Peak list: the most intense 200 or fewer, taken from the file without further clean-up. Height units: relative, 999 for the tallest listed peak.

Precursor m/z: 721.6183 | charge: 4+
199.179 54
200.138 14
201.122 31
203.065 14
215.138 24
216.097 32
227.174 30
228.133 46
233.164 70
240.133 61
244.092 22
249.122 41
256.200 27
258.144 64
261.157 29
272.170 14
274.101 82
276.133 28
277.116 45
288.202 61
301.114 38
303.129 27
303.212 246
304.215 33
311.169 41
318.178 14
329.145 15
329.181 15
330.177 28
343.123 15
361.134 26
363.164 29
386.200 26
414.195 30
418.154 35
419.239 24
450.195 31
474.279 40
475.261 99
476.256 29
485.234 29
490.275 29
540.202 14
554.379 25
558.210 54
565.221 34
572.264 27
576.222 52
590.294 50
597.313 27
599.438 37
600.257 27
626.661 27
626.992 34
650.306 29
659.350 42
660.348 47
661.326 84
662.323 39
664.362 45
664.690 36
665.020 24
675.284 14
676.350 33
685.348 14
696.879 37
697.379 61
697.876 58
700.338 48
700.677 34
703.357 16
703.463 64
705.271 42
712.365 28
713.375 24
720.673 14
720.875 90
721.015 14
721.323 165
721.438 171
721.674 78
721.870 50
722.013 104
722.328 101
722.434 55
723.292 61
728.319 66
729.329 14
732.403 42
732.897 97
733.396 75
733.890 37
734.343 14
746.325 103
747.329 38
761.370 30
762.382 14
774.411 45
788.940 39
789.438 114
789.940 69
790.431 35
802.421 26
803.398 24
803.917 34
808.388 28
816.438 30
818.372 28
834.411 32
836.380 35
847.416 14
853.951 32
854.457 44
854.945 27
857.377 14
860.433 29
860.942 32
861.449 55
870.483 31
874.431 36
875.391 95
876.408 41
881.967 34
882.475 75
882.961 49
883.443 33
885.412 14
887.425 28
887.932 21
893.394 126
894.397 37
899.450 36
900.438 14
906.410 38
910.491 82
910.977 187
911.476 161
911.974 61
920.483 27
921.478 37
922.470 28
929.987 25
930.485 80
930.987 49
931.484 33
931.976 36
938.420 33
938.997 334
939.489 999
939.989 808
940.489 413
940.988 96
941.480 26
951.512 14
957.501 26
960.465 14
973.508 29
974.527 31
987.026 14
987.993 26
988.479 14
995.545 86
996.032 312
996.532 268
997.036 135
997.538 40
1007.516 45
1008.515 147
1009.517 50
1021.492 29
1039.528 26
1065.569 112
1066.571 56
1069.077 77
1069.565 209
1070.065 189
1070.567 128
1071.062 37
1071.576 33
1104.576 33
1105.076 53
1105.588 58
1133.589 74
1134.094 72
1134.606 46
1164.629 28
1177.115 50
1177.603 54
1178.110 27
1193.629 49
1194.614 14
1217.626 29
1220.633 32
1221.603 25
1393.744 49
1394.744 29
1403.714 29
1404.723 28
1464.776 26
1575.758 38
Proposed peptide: AVSADSSGAFIGGGELASLK(cm)SFIADGNKR (0.75)
Neutral mass: 2882.444 Da
Identified fragments:
  939.49 y18^2+
  939.99 y18^2+ isotope
  940.49 y18^2+ 2nd isotope
  996.03 y19^2+
  996.53 y19^2+ isotope
  303.21 y2
  1069.57 y20^2+
  1070.07 y20^2+ isotope
  910.98 y17^2+
  911.48 y17^2+ isotope
  997.04 y19^2+ 2nd isotope
  1070.57 y20^2+ 2nd isotope
  893.39 b10
  789.44 y14^2+
  746.33 b9
  732.90 y13^2+
  940.99 y18^2+ 3rd isotope
  875.39 b10-H2O
  274.10 SAD internal
  930.49 y18-H2O^2+
  733.40 y13^2+ isotope
  882.48 y16^2+
  1133.59 y22^2+
  1134.09 y22^2+ isotope
  233.16 FI-CO internal
  789.94 y14^2+ isotope
  728.32 b9-H2O
  258.14 b3
  911.97 y17^2+ 2nd isotope
  697.38 y12^2+
  240.13 b3-H2O
  697.88 y12^2+ isotope
  1105.08 y21^2+
  1177.12 y23^2+
  1193.63 y10
  930.99 y18-H2O^2+ isotope
  1393.74 y12
  660.35 y6
  1134.61 y22^2+ 2nd isotope
  228.13 IGG internal
  1007.52 y9
  664.36 y19^3+
  854.46 y15^2+ isotope
  311.17 b4-H2O
  474.28 y4
  997.54 y19^2+ 3rd isotope
  747.33 b9 isotope
  301.11 GGGE internal
  894.40 b10 isotope
  1071.06 y20^2+ 3rd isotope
  626.99 y18^3+ isotope
  931.48 y18-H2O^2+ 2nd isotope
  304.22 y2 isotope
  1220.63 y24^2+
  216.10 SGA internal
  853.95 y15^2+
  201.12 SL internal
  363.16 SGAF internal
  1394.74 y12 isotope
  261.16 FI internal
  276.13 GAF internal
  303.13 SSGA internal
  920.48 y8
  626.66 y18^3+
  597.31 y10^2+
  600.26 b7-H2O
  1464.78 y13
  361.13 SADS internal
  244.09 GGE internal
  329.18 b4
  203.07 DS internal
  987.03 y19-H2O^2+
  675.28 b8
  988.48 b11-H2O

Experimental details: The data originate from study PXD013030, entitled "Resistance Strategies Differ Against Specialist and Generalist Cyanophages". Experimental condition: organism: Synechococcus; treatment: cyanophage infection. The proteins had been digested by trypsin. Spectra were acquired by HCD fragmentation; the instrument was Q Exactive.